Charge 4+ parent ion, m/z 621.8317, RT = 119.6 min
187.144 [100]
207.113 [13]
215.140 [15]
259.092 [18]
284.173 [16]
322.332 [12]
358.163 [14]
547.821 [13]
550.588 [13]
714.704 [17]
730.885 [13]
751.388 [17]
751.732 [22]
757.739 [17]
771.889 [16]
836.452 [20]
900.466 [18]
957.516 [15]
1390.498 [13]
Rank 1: TIEEVIEKGFEDDRIEALLHK
Match probability: 90%
Close rivals: none close
PTMs: none; Formula: C110H178N28O37; Theoretical neutral mass: 2483.2908 Da; Error: +2.8 ppm; Matched intensity: 51%; Bond coverage: 4 of 20; Protein match: Presequence protease, mitochondrial (Pitrm1, Q8K411); Position in protein: 411-431; Neutral mass: 2483.298 Da; Residues the ladder does not order: T1-I2, E3-I6, E7-D12, D13-L19, H20-K21
Annotated peaks:
187.144: a2
215.140: b2
259.092: int EE
284.173: y2
358.163: int EEV
547.821: y9^2
900.466: y15^2

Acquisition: Taxon: Mus musculus. The peptides result from digestion with trypsin. The spectra come from Orbitrap Exploris 480, and fragmentation was by HCD.